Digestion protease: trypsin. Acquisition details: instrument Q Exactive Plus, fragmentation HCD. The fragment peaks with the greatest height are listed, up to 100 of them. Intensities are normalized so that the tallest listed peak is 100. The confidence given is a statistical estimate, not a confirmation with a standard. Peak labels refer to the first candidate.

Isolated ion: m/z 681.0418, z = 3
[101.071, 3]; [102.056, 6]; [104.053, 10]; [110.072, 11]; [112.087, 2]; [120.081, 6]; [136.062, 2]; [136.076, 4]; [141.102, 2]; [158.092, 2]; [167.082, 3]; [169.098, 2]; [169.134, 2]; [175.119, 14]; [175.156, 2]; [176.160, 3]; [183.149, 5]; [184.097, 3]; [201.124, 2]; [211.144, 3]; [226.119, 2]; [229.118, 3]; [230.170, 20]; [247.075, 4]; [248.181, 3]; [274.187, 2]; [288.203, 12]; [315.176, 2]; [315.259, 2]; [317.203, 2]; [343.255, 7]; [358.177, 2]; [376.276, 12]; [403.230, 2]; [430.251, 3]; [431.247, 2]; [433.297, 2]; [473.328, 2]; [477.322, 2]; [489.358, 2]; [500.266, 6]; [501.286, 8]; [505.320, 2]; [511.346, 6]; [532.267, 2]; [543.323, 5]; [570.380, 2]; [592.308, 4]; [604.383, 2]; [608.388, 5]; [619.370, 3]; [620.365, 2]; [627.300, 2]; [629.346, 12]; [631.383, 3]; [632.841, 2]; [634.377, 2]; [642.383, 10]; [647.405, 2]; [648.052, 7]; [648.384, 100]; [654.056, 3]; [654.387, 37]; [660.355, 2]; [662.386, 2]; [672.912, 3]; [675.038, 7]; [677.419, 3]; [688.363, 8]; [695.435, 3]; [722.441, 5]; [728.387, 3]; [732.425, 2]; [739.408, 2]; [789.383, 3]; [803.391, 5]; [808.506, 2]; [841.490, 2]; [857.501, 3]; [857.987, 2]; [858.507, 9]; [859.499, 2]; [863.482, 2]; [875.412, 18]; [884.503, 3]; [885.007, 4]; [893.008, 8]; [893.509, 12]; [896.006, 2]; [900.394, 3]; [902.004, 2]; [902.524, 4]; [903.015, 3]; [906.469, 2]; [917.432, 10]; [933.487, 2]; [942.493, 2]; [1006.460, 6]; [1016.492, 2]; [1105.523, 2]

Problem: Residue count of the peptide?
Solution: It has 14 residues.

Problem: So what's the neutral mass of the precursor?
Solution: Neutral mass: 2040.104 Da; formula: (m/z − 1.00728) × 3.

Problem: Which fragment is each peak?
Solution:
- y1 +R, 175.119
- y6, 662.386
- y8 +PV, 858.507
- y9 2+ +K(tmt), 608.388
- y10 2+ +E, 672.912
- y11 2+ +V, 722.441
- b1 +(tmt)-S, 317.203
- b2 +N, 431.247
- b6 2+, 592.308
- y1-NH3, 158.092
- y8-NH3, 841.490
- b3-H3PO4, 500.266
- b5-H3PO4, 728.387
- b6-H3PO4 2+, 543.323
- b13-H3PO4 2+, 885.007
- precursor-H3PO4 3+, 648.384
- precursor-H2O 3+, 675.038
- imm E, 102.056
- imm R-NH3, 112.087
- whole tag, 230.170

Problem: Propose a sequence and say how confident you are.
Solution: (tmt)-SNS(ph)VEK(tmt)PVSSLLSR 0.98

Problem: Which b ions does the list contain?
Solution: b1, b2 and b6.

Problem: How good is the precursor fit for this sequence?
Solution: Theoretical m/z = 681.0413, thus error = +0.7 ppm.

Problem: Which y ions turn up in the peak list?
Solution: y1, y6, y8, y9, y10 and y11.

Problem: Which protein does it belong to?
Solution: Ena/VASP-like protein (Evl, P70429), residues 327 to 340.